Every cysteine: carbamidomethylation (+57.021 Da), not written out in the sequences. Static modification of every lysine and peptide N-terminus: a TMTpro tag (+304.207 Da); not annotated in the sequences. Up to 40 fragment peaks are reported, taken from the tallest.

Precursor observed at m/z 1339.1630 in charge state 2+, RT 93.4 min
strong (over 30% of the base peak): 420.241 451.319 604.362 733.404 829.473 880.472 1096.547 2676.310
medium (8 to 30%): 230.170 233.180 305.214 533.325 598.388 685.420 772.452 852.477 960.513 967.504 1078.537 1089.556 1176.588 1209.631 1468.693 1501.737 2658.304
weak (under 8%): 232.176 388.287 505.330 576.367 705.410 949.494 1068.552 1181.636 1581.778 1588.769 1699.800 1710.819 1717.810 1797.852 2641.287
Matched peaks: 451.319: y1 +K, 598.388: y2 +F, 685.420: y3 +S, 772.452: y4 +S, 829.473: y5 +G, 960.513: y6 +M, 1089.556: y7 +E, 1176.588: y8 +S, 1468.693: y10 +EY, 1581.778: y11 +L, 1710.819: y12 +E, 1797.852: y13 +S, 420.241: b1 +D, 533.325: b2 +L, 604.362: b3 +A, 733.404: b4 +E, 880.472: b5 +F, 967.504: b6 +S, 1096.547: b7 +E, 1209.631: b8 +L, 1501.737: b10 +EY, 1588.769: b11 +S, 1717.810: b12 +E, 949.494: b6-H2O, 1078.537: b7-H2O, 1699.800: b12-H2O, 505.330: a2, 576.367: a3, 705.410: a4, 852.477: a5, 1068.552: a7, 1181.636: a8, 305.214: cleaved tag
Proposed peptides:
1. DLAEFSELEYSEMGSSFK, almost certain, 99%
Explained intensity: 80%
Bonds covered: 16 of 17
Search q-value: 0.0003
Source protein: Reticulon-4 (Rtn4, Q9JK11)
Position in protein: 276-293
Precursor neutral mass: 2676.311 Da
Residues whose order the peaks leave open: E9-Y10

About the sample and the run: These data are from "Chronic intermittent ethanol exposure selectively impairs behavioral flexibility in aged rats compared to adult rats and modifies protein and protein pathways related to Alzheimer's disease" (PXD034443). Material from Rattus norvegicus was analysed. Experimental condition: material: hippocampus; time: aged (70 weeks old at start); tmt mix: ethanol gavage and water gavage rats; fraction: 18. Digestion protease: trypsin. Instrument | Q Exactive HF.